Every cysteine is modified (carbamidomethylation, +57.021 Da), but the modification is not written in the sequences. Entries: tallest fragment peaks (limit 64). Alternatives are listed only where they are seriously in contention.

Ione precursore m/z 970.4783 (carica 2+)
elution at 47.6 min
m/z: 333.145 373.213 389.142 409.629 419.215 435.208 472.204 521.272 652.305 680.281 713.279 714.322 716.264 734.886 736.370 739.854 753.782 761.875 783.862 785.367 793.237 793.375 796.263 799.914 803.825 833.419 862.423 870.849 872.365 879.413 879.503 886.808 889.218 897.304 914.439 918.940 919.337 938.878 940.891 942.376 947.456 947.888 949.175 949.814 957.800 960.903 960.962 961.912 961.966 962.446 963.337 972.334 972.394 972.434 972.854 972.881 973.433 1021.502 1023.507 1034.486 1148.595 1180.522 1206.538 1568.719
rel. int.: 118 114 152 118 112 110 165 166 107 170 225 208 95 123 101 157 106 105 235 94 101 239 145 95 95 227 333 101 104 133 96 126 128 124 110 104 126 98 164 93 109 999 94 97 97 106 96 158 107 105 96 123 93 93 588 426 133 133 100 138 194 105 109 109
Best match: DLDQAHLLNSLGYNPNR
Confidence: good
Monoisotopic mass: 1938.9548 Da
Precursor mass error: -6.6 ppm
Cleavages seen: 5 of 16
Observed mass: 1938.942 Da
Order not fixed by the main ion series: D1-Q4, A5-H6, N9-S10, L11-R17
Peak labels:
  793.375 b_7+
  833.419 y_7+
  680.281 b_6+
  472.204 b_4+
  1034.486 y_9+
  734.886 y_13++
  961.966 prec-NH3++

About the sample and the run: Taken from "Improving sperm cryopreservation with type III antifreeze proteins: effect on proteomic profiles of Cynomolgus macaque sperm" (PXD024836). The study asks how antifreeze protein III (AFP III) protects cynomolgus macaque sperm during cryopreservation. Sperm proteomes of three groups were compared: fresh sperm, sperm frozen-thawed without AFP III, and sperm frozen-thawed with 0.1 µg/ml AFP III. The sample: organism: Macaca fascicularis; material: sperm. Enzymatic digestion was performed using trypsin. The mass spectrometer was timsTOF Pro.